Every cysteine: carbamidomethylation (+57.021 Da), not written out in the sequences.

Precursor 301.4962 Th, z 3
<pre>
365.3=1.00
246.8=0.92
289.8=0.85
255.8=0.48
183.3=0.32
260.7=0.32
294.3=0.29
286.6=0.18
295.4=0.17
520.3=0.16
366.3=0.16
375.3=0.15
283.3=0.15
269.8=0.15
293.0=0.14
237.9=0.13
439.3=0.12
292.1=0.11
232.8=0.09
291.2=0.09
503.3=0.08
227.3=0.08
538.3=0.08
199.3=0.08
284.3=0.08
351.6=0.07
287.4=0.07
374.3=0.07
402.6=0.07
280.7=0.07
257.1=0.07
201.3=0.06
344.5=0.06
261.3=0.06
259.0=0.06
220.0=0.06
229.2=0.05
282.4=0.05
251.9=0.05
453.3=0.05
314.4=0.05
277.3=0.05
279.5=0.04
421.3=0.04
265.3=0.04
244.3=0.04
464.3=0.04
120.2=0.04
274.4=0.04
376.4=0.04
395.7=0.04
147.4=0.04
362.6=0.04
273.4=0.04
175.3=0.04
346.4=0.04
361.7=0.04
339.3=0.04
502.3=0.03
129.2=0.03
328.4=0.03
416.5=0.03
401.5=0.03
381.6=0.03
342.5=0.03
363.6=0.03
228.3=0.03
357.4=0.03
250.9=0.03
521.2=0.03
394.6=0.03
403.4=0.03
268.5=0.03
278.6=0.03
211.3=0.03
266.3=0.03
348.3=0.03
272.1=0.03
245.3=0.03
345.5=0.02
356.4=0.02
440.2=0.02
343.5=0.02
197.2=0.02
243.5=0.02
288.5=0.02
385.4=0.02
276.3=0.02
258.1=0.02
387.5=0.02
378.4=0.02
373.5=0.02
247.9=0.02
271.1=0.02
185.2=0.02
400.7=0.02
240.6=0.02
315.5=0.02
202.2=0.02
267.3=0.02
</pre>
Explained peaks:
m/z 294.3: y2 +FK
m/z 365.3: y3 +A
m/z 183.3: y3²⁺
m/z 464.3: y4 +V
m/z 232.8: y4²⁺
m/z 283.3: y5²⁺ +T
m/z 439.3: b4
m/z 269.8: b5²⁺ +V
m/z 520.3: b5-H2O
m/z 260.7: b5-H2O²⁺
m/z 366.3: y3 isotope
m/z 440.2: b4 isotope
m/z 521.2: b5-H2O isotope
Leading candidate: EHATVAFK
ID confidence: firm
Lower-ranked matches: none
Modifications: none; Elemental formula: C41H63N11O12; Calculated mass: 901.4658 Da; Error: +1.1 ppm; Matched intensity: 31%; Observed mass: 901.467 Da

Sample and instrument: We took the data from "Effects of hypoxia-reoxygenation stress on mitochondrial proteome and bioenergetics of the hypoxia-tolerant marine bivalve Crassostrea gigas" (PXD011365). Species of origin: Magallana gigas. Sample details: material: gill mitochondria; extract: phosphoprotein-enriched mitochondrial proteins. The digest was prepared with trypsin. Fragments were measured at unit resolution, so match them within 0.5 m/z.